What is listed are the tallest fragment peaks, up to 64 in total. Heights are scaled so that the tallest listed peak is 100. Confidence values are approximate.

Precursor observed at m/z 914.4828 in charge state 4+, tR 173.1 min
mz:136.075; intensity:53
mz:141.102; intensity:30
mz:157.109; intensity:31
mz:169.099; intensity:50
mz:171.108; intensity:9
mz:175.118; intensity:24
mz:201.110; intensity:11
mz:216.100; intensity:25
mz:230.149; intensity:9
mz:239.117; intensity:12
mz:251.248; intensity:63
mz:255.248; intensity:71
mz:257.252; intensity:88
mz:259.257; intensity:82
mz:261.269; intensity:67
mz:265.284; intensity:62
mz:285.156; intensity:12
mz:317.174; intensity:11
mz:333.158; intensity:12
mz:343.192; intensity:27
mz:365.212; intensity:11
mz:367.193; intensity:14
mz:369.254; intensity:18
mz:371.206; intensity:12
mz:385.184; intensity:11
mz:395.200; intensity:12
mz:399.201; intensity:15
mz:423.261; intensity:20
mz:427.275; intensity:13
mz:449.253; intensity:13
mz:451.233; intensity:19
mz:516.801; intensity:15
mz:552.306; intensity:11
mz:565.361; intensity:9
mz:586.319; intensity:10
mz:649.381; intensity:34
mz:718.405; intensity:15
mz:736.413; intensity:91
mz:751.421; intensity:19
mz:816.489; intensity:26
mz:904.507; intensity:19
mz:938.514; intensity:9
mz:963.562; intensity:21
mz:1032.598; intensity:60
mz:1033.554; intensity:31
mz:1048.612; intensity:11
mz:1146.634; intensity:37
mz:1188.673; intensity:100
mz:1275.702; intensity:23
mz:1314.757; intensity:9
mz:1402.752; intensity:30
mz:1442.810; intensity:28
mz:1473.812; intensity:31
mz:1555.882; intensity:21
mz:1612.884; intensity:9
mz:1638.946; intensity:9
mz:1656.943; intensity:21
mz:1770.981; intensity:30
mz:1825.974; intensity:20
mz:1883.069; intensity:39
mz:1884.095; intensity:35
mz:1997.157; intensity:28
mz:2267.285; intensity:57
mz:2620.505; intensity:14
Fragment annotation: imm Y = 136.075, y1-H2O = 157.109, y1 = 175.118, y10-NH3²⁺ = 586.319, b4 = 649.381, b5-H2O = 718.405, b5 = 736.413, y7 = 816.489, b7 = 904.507, y8 = 963.562, b8 = 1033.554, b9 = 1146.634, y10 = 1188.673, y11 = 1275.702, b11 = 1402.752, b12 = 1473.812
Candidates, best first:
1. [TMTpro]-SGSISPAELQQALSQMGYNLSPQFTQLLVSR (90%)
PTMs: a TMTpro tag on the N-terminus; Precursor mass error: -0.7 ppm; Share of listed intensity explained: 32%; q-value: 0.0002; Source protein: Peflin (Pef1, A0A9J7FEH8); Location: 206-236; Taxon: Cricetulus griseus

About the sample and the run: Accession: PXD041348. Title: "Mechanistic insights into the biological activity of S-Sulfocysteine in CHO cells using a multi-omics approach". Derived from Cricetulus griseus. Digested with trypsin. Run on timsTOF Pro.